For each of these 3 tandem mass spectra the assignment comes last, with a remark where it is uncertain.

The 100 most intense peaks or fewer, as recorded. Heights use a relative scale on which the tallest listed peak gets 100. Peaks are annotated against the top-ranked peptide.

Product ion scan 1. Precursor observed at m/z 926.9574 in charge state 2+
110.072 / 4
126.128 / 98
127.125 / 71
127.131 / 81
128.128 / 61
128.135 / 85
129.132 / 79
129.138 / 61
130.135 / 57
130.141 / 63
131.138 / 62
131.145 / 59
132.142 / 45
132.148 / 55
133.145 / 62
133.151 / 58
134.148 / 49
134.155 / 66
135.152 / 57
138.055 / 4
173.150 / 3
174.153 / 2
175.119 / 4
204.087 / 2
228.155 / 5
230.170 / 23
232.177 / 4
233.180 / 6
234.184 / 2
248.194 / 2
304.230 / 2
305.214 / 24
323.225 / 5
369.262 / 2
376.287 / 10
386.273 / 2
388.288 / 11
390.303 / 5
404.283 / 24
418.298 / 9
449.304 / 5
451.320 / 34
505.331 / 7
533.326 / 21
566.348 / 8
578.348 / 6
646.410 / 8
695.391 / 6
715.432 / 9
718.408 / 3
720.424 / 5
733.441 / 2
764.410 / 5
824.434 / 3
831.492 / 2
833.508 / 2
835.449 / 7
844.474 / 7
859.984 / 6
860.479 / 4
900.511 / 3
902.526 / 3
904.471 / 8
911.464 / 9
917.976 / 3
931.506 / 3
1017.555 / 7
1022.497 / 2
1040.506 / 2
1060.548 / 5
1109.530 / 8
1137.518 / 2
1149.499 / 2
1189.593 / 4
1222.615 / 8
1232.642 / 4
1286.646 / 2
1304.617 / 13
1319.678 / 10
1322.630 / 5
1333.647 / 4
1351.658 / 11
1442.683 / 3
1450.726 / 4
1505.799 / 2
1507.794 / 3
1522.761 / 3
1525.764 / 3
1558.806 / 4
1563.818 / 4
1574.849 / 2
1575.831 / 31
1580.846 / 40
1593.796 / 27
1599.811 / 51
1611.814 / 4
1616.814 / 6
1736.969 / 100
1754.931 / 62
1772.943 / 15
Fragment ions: y1 = 451.320, y2 = 566.348, y3 = 695.391, y4 = 824.434, y5 = 911.464, y6 = 1040.506, b1 = 404.283, b2 = 533.326, b3 = 646.410, y6-H2O = 1022.497, y7-H3PO4 = 1109.530, y8-H3PO4 = 1222.615, y9-H3PO4 = 1351.658, b4-H3PO4 = 715.432, b5-H3PO4 = 844.474, b6-H3PO4 = 931.506, b7-H3PO4 = 1060.548, b8-H3PO4 = 1189.593, b9-H3PO4 = 1304.617, a1 = 376.287, a2 = 505.331, tag ion = 305.214, reporter = 126.128, reporter = 127.125, reporter = 127.131, reporter = 128.128, reporter = 128.135, reporter = 129.132, reporter = 129.138, reporter = 130.135, reporter = 130.141, reporter = 131.138, reporter = 131.145, reporter = 132.142, reporter = 132.148, reporter = 133.145, reporter = 133.151, reporter = 134.148, reporter = 134.155, reporter = 135.152
Assignment: (tmtpro)-VELS(ph)ESEEDK(tmtpro) 99%
Formula: C63[13C]14H128N13[15N]4O32P
Monoisotopic mass: 1851.9000 Da
Matched intensity: 71%
Observed mass: 1851.900 Da

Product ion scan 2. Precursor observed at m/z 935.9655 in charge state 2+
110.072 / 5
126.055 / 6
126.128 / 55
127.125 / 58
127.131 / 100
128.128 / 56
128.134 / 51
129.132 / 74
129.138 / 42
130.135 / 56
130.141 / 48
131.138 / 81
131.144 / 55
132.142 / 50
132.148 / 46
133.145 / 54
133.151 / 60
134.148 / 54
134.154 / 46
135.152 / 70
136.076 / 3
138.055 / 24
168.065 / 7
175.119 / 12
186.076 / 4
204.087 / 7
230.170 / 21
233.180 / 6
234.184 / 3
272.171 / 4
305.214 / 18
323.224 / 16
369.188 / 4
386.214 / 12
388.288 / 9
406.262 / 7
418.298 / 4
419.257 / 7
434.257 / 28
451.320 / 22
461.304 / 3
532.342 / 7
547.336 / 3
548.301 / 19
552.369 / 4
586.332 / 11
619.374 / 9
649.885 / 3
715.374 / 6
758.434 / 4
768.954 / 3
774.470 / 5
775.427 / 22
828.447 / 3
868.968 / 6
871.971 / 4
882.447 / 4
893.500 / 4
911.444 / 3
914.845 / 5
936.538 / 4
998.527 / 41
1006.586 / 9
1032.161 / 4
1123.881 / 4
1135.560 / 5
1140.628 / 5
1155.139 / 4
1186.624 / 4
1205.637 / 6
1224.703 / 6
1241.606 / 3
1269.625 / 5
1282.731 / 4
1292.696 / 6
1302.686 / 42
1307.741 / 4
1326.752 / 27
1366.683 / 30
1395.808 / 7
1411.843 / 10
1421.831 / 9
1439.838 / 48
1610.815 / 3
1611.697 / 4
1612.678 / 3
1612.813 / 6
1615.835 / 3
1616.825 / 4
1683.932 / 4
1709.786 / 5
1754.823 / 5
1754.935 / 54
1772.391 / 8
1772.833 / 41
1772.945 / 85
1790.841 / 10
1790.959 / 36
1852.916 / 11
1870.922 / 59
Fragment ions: y1 = 175.119, y4 = 386.214, y6 = 586.332, y7 = 715.374, y10 = 998.527, b1 = 419.257, b2 = 532.342, b3 = 619.374, y4-NH3 = 369.188, y13-H3PO4 = 1241.606, b5-H3PO4 = 775.427, prec = 1870.922, tag ion = 305.214, reporter = 126.128, reporter = 127.125, reporter = 127.131, reporter = 128.128, reporter = 128.134, reporter = 129.132, reporter = 129.138, reporter = 130.135, reporter = 130.141, reporter = 131.138, reporter = 131.144, reporter = 132.142, reporter = 132.148, reporter = 133.145, reporter = 133.151, reporter = 134.148, reporter = 134.154, reporter = 135.152
Assignment: (tmtpro)-NISSS(ph)PSVESLPGGR 60% / (tmtpro)-NISS(ph)SPSVESLPGGR 30%
Observed mass: 1869.916 Da

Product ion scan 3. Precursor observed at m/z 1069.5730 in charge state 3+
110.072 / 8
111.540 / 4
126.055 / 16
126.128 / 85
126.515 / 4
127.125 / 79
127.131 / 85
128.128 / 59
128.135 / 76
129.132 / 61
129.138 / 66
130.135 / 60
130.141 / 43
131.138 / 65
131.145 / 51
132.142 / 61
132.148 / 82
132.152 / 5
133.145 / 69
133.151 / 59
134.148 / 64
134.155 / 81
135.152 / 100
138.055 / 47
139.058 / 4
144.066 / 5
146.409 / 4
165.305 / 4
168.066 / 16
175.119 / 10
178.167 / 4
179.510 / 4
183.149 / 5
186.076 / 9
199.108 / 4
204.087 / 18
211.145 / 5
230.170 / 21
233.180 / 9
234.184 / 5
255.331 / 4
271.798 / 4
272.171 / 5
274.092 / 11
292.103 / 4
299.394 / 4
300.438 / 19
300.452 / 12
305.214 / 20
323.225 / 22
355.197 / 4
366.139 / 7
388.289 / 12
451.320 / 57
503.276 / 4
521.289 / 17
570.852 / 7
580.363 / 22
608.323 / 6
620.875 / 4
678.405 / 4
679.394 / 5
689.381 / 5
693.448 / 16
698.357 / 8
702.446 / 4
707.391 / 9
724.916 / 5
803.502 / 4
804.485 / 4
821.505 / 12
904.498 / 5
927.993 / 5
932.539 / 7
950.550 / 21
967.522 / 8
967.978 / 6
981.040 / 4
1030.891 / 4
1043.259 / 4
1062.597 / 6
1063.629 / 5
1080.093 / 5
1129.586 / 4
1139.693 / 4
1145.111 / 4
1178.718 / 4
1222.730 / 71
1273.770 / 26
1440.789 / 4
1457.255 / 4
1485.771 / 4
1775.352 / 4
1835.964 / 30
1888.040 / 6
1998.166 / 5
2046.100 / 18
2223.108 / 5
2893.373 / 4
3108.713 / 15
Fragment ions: y1 = 451.320, y2 = 580.363, y3 = 693.448, y4 = 821.505, y5 = 950.550, y6 = 1063.629, y8 = 1273.770, b2 = 521.289, b3 = 608.323, b4 = 707.391, b5 = 1139.693, y4-H2O = 803.502, y4-NH3 = 804.485, y5-H2O = 932.539, b2-H2O = 503.276, b4-H2O = 689.381, b6-H3PO4 = 1222.730, b8-H3PO4++ = 724.916, b12-H3PO4 = 1835.964, b14-H3PO4 = 2046.100, b15-H3PO4++ = 1080.093, a4 = 679.394, int PL-CO = 183.149, int PL = 211.145, tag ion = 305.214, reporter = 126.128, reporter = 127.125, reporter = 127.131, reporter = 128.128, reporter = 128.135, reporter = 129.132, reporter = 129.138, reporter = 130.135, reporter = 130.141, reporter = 131.138, reporter = 131.145, reporter = 132.142, reporter = 132.148, reporter = 132.152, reporter = 133.145, reporter = 133.151, reporter = 134.148, reporter = 134.155, reporter = 135.152
Assignment: (tmtpro)-TDSVK(tmtpro)T(ph)PESEGNPLLEQLEK(tmtpro) 75% / (tmtpro)-TDSVK(tmtpro)TPES(ph)EGNPLLEQLEK(tmtpro) 25%
Observed mass: 3205.697 Da

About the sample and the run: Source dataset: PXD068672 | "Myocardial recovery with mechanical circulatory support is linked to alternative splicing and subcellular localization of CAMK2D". Origin (species): Homo sapiens. The peptides come from proteins digested with trypsin. Spectra were acquired on Q Exactive HF-X. Multiply charged fragments may be listed at their singly charged m/z, since the data were charge-deconvoluted.